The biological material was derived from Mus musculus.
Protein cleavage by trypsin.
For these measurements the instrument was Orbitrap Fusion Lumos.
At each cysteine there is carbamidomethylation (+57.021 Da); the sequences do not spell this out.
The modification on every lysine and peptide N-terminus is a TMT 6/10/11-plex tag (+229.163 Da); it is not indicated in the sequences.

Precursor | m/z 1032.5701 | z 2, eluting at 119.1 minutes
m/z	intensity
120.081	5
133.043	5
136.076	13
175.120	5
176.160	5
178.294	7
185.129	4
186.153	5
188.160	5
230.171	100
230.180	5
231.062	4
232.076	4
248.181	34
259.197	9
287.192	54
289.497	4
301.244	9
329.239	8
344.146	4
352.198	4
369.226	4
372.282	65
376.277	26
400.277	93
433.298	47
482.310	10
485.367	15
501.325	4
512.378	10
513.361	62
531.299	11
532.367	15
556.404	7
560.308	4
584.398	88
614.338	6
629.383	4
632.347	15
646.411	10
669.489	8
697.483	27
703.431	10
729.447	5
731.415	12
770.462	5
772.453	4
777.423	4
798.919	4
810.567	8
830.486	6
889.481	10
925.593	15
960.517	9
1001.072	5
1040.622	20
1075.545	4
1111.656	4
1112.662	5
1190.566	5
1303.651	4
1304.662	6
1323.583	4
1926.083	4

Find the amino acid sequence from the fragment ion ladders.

A precursor at m/z 1032.5701 with charge 2+ means a neutral mass of 2063.126 Da.

We read the y series from the C-terminus, starting from water plus a proton (19.018):
y1 376.277: +357.259 = K(+229.16)
y2 433.298: +57.021 = G
y3 532.367: +99.069 = V
y4 646.411: +114.044 = N
What remains between the final y ion and the whole peptide (MH+)? 1417.72 = a stretch that the mass alone does not identify

b ions, from the N-terminus, starting at a proton (1.007):
b1 287.192: +286.185 = G with the terminal +229.16
b2 400.277: +113.085 = L/I
b3 513.361: +113.084 = L/I
b4 584.398: +71.037 = A
b5 697.483: +113.085 = L/I
b6 810.567: +113.084 = L/I
b7 925.593: +115.026 = D
b8 1040.622: +115.029 = D
b9 1111.656: +71.034 = A

The complement of y 646.411 lies 307.07 from b 1111.656: a gap that may be C(+57.02) + M(+15.99) (this step gives no order)

These steps get as far as GLLALLDDA<gap 307.07>NVGK, leaving the gaps open. Each L may be isoleucine.

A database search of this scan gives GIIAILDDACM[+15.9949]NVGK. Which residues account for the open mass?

The gap of 307.07 is C[+57.0215]M[+15.9949], calculated 307.066.
Its calculated mass is 2063.116 Da, and the precursor gives 2063.126.

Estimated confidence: 99%
Peaks accounted for:
133.043	Imm-C(cam)
185.129	IA internal
230.171	intact tag
231.062	DD internal
232.076	AC internal
259.197	a1
287.192	b1
344.146	LDD internal
372.282	a2
376.277	y1
400.277	b2
433.298	y2
485.367	a3
513.361	b3
532.367	y3
556.404	a4
584.398	b4
629.383	y4-NH3
646.411	y4
669.489	a5
697.483	b5
729.447	y5-CH4SO
810.567	b6
889.481	y14++
925.593	b7
960.517	y7-CH4SO
1040.622	b8
1075.545	y8-CH4SO
1111.656	b9
1112.662	b9 iso1
1190.566	y9-CH4SO
1303.651	y10-CH4SO
1304.662	y10-CH4SO iso1